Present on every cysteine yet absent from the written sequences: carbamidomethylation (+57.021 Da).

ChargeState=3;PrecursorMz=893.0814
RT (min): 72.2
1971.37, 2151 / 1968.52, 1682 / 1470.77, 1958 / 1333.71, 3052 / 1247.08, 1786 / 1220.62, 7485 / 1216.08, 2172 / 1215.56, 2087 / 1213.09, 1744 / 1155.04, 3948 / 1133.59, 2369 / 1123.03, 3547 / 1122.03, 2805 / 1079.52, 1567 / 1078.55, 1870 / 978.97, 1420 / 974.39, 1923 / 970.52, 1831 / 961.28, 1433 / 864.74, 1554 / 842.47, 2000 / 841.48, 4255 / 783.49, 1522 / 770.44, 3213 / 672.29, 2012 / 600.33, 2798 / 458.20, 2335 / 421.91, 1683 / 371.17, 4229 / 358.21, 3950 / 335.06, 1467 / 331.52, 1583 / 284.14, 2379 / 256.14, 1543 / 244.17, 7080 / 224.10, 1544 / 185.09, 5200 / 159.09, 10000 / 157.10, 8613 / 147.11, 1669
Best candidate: SPWSM[+15.9949]DENLMHISYEAGILENPK - 55%; or SPWSMDENLM[+15.9949]HISYEAGILENPK - 45%
Same sequence; the site is what is uncertain.
Protein match: Argininosuccinate synthase (Ass1, P16460)
Protein positions: 177-199
Protein's organism: Mus musculus
Ions assigned for the first candidate: 147.11 is y1, 244.17 is y2, 358.21 is y3, 600.33 is y5, 770.44 is y7, 841.48 is y8, 970.52 is y9, 1133.59 is y10, 1220.62 is y11, 1333.71 is y12, 1470.77 is y13, 1247.08 is y21(2+), 185.09 is b2, 371.17 is b3, 458.20 is b4, 974.39 is b17-NH3(2+), 157.10 is a2, 256.14 is PW-CO internal, 284.14 is PW internal, 159.09 is imm(W)

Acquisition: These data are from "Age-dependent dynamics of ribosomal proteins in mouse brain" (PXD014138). The biological material was derived from Mus musculus. Sample conditions: strain: CD-1 IGS. Protease used: trypsin. Acquisition was done on Orbitrap Fusion.